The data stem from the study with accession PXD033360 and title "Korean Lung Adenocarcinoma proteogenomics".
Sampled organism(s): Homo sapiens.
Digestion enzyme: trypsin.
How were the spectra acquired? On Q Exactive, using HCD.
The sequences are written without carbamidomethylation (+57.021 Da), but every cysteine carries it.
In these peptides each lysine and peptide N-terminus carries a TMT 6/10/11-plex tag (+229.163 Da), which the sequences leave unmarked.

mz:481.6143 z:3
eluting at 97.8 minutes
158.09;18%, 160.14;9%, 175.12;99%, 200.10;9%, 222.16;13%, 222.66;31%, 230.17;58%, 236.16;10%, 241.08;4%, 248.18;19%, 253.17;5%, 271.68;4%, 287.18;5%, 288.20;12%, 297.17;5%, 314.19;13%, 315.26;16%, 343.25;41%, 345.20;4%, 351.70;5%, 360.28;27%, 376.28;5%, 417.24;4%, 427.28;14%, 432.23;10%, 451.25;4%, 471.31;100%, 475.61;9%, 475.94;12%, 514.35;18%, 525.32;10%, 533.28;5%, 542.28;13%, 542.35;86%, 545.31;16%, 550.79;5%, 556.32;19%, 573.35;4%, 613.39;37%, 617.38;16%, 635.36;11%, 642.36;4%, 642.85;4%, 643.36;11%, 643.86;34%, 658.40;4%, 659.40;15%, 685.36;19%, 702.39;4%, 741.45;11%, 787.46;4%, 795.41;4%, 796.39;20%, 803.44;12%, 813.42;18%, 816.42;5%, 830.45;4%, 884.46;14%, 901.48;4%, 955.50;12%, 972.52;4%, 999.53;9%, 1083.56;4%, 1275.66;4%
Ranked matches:
#1 LQAAQEELRR - confident
Elemental formula: C58[13C]4H108N19[15N]O19
Calculated monoisotopic mass: 1441.8204 Da
Mass error: +0.5 ppm
Share of listed intensity explained: 71%
Bonds covered: 8 of 9
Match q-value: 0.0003
Precursor neutral mass: 1441.821 Da
Assigned peaks:
158.09,y1-NH3
175.12,y1
200.10,QA internal
222.66,y3^2
230.17,intact tag
287.18,y4^2
314.19,y2-NH3
315.26,a1
343.25,b1
351.70,y5^2
427.28,y3-NH3
451.25,y7^2
471.31,b2
475.61,precursor-H2O^3
475.94,precursor-NH3^3
514.35,a3
525.32,b3-NH3
542.28,y9-NH3^2
542.35,b3
550.79,y9^2
556.32,y4-NH3
573.35,y4
613.39,b4
685.36,y5-NH3
702.39,y5
741.45,b5
813.42,y6-NH3
830.45,y6
884.46,y7-NH3
901.48,y7
955.50,y8-NH3
972.52,y8
999.53,b7
1083.56,y9-NH3